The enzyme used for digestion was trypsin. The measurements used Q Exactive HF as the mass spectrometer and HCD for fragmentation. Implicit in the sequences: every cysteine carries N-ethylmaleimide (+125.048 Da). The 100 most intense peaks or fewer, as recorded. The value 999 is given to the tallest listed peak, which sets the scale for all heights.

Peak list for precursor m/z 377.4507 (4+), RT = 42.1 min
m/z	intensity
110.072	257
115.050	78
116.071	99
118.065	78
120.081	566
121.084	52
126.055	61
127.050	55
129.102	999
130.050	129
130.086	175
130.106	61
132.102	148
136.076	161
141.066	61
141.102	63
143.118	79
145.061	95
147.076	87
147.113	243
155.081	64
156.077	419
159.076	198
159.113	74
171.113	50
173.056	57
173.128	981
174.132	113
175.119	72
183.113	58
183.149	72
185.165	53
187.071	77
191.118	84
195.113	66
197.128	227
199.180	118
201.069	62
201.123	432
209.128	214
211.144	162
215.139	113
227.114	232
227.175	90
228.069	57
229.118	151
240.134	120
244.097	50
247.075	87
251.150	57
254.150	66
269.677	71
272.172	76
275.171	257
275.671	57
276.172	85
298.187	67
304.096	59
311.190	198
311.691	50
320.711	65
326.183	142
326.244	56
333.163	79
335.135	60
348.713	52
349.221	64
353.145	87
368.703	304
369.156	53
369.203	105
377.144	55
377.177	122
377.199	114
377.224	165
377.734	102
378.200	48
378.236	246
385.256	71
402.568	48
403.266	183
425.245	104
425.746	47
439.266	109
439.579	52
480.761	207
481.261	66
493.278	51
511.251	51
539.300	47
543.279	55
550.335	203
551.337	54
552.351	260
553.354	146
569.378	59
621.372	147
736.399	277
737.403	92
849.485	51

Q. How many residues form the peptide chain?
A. Its length is 14 residues.

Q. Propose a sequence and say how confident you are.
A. DGEKVEIDAFKGAK - very high

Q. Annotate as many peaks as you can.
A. 120.08 is imm(F), 121.08 is imm(F) 13C, 129.10 is y1-H2O, 130.09 is y1-NH3, 130.11 is y1-H2O 13C, 145.06 is a2, 147.11 is y1, 173.06 is b2, 201.12 is y2-NH3, 275.17 is y3, 276.17 is y3 13C, 311.19 is y6^2, 311.69 is y6^2 13C, 368.70 is y7^2, 369.20 is y7^2 13C, 385.26 is y4-H2O, 402.57 is y11^3, 403.27 is y4, 425.25 is y8^2, 425.75 is y8^2 13C, 480.76 is y9-H2O^2, 481.26 is y9-H2O^2 13C, 511.25 is b5-H2O, 539.30 is y10^2, 550.34 is y5, 551.34 is y5 13C, 621.37 is y6, 736.40 is y7, 737.40 is y7 13C, 849.49 is y8

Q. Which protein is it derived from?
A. Periplasmic protein (CELE_E04F6.9, Q19064), residues 29 to 42.